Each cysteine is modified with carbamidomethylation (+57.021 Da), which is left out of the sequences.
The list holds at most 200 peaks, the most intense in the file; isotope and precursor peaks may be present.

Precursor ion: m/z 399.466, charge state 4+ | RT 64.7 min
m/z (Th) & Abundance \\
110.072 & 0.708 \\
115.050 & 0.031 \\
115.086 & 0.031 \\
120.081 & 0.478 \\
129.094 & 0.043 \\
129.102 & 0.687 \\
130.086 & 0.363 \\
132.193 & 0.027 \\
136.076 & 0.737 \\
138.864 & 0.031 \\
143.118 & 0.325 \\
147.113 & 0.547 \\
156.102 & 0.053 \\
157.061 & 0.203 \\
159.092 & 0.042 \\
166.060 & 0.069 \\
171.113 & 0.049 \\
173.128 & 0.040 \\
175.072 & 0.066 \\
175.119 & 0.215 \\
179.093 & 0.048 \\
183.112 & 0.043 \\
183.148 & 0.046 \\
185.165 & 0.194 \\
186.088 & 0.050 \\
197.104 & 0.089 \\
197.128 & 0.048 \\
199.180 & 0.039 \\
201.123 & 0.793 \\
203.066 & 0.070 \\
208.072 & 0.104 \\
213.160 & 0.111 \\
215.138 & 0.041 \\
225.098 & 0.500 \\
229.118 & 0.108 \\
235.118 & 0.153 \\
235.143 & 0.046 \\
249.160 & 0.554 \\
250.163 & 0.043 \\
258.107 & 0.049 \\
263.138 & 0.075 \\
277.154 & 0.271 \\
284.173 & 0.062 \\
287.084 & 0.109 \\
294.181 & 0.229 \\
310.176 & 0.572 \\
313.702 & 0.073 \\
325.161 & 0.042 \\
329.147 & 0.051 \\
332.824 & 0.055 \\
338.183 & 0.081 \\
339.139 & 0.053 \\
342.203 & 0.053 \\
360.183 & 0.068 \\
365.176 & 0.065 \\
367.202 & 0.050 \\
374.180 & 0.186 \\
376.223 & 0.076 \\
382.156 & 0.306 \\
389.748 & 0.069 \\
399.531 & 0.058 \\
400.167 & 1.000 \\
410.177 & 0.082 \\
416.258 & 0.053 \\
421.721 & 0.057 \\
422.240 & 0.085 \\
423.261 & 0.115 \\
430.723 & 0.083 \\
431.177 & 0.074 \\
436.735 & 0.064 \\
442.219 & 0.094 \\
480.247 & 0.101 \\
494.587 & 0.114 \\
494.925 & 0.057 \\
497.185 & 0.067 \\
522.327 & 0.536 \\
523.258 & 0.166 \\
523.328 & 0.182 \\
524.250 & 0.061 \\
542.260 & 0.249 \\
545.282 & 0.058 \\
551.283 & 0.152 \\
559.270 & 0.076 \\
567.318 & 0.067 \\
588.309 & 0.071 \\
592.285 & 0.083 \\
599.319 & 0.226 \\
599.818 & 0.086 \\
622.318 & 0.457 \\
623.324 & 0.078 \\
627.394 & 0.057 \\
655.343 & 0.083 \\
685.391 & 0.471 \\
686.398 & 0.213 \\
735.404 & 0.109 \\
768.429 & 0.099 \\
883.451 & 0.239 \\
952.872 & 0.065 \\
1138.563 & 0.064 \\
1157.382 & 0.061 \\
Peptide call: LSHNAISHIAEGAFK
Estimated confidence: 0.99
Formula: C71H111N21O21; Calculated mass: 1593.8263 Da; Explained intensity: 36%; Bonds covered: 13 of 14; Source protein: Leucine-rich repeats and immunoglobulin-like domains protein 1 (Lrig1, P70193); Precursor neutral mass: 1593.835 Da
Explained peaks: 110.072 -> immonium H; 120.081 -> immonium F; 129.102 -> y1-H2O+; 130.086 -> y1-NH3+; 147.113 -> y1+; 173.128 -> a2+; 183.112 -> y3++; 201.123 -> b2+; 258.107 -> AEG internal; 277.154 -> y2-NH3+; 294.181 -> y2+; 329.147 -> AEGA internal; 338.183 -> b3+; 339.139 -> SHN internal; 410.177 -> SHNA internal; 421.721 -> b8-H2O++; 422.240 -> y4+; 430.723 -> b8++; 436.735 -> y8++; 480.247 -> y9++; 494.587 -> y14+++; 494.925 -> y14+++ M+1; 523.258 -> b5+; 551.283 -> y5+; 622.318 -> y6+; 623.324 -> y6+ M+1; 735.404 -> y7+

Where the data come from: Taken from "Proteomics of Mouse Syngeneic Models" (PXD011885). Material from Mus musculus was analysed. The sample: strain: LLCsr; tumor type: lung cancer; extract: membrane-enriched fraction. Digested with trypsin. For these measurements the instrument was Q Exactive and fragmentation was done by HCD.